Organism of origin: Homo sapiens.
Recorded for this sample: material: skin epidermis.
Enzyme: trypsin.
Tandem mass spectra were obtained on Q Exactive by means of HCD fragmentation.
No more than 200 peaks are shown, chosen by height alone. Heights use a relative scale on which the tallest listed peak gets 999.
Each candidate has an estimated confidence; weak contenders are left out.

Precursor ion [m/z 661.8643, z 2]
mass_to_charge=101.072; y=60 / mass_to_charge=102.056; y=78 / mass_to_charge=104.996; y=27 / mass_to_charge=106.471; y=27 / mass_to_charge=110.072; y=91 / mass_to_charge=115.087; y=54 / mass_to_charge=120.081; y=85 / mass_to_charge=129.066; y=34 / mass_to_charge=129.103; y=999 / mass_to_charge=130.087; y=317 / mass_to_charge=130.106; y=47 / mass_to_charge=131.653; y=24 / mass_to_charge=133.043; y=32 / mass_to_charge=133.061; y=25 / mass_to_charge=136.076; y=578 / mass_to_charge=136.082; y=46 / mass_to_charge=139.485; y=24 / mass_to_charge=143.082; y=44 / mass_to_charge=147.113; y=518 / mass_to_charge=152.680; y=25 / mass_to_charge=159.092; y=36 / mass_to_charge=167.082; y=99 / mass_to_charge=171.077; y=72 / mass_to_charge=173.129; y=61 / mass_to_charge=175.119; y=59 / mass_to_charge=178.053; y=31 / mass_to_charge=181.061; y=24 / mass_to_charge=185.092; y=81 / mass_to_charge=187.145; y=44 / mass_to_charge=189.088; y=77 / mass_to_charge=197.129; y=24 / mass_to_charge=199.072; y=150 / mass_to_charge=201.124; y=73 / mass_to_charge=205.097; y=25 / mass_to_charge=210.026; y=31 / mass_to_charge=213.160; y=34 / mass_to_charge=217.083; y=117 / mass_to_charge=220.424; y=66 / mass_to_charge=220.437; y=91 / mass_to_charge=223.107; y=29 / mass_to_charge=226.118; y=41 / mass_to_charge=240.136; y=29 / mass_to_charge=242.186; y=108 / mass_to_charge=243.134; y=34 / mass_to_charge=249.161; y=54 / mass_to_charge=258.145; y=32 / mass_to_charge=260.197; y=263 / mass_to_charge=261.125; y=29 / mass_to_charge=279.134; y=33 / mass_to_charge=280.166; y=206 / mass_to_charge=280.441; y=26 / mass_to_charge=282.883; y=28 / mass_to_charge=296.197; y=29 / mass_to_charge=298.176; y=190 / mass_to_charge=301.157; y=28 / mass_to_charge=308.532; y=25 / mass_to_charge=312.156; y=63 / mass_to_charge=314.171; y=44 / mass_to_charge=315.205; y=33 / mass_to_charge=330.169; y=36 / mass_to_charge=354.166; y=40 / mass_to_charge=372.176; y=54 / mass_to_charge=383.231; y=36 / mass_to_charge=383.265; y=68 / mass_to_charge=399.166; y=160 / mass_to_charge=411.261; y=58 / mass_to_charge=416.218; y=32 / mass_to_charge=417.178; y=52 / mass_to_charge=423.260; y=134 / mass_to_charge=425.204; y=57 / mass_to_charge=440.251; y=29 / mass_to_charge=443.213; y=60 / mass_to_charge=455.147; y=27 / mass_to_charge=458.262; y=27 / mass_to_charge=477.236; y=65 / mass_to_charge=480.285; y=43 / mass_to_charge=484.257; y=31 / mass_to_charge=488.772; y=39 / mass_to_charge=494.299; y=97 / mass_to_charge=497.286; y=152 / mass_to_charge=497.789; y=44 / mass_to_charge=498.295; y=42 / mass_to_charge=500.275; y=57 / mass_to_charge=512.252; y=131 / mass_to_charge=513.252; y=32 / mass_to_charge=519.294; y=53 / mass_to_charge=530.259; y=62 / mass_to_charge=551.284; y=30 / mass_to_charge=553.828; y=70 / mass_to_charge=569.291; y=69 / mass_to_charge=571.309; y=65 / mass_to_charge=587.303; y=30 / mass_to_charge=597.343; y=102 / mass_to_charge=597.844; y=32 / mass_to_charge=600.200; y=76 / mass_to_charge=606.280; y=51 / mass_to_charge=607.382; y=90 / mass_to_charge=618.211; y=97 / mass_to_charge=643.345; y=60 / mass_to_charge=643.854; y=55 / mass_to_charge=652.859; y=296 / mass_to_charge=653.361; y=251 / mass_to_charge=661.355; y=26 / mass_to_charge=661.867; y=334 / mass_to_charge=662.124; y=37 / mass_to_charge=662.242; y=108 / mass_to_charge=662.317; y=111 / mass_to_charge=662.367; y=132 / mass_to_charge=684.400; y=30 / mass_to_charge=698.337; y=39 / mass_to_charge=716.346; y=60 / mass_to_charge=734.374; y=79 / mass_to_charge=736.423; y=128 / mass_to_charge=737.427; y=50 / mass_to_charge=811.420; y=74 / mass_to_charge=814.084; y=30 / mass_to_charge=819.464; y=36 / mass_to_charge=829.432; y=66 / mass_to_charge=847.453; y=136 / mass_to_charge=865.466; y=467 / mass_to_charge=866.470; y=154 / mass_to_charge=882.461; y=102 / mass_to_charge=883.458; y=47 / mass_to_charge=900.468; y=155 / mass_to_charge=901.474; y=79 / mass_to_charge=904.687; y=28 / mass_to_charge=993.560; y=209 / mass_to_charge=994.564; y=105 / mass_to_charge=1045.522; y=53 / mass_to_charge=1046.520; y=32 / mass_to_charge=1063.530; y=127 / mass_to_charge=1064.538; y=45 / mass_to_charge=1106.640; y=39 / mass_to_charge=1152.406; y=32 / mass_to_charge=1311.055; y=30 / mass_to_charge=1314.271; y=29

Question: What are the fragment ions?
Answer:
147.113 y1
260.197 y2
423.260 y3
494.299 y4
607.382 y5
736.423 y6
865.466 y7
993.560 y8
497.286 y8²⁺
1106.640 y9
553.828 y9²⁺
597.343 y10²⁺
217.083 b2
330.169 b3
458.262 b4
587.303 b5
716.346 b6
829.432 b7
900.468 b8
1063.530 b9
129.103 y1-H2O
130.087 y1-NH3
242.186 y2-H2O
847.453 y7-H2O
488.772 y8-NH3²⁺
199.072 b2-H2O
312.156 b3-H2O
440.251 b4-H2O
569.291 b5-H2O
698.337 b6-H2O
811.420 b7-H2O
882.461 b8-H2O
1045.522 b9-H2O
102.056 a1
189.088 a2
652.859 parent-H2O²⁺
661.867 parent²⁺
173.129 internal-SL-CO
201.124 internal-SL
240.136 internal-KE-H2O
243.134 internal-EL
258.145 internal-KE
314.171 internal-ELA
354.166 internal-EEL-H2O
372.176 internal-EEL
443.213 internal-EELA
477.236 internal-ELAY
500.275 internal-LKEE
136.076 imm. Y
130.106 y1-H2O iso1
497.789 y8²⁺ iso1
498.295 y8²⁺ iso2
597.844 y10²⁺ iso1
653.361 parent-H2O²⁺ iso1
737.427 y6 iso1
866.470 y7 iso1
883.458 b8-H2O iso1
901.474 b8 iso1
994.564 y8 iso1
1046.520 b9-H2O iso1
1064.538 b9 iso1

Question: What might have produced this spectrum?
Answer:
1) ESLKEELAYLK	0.99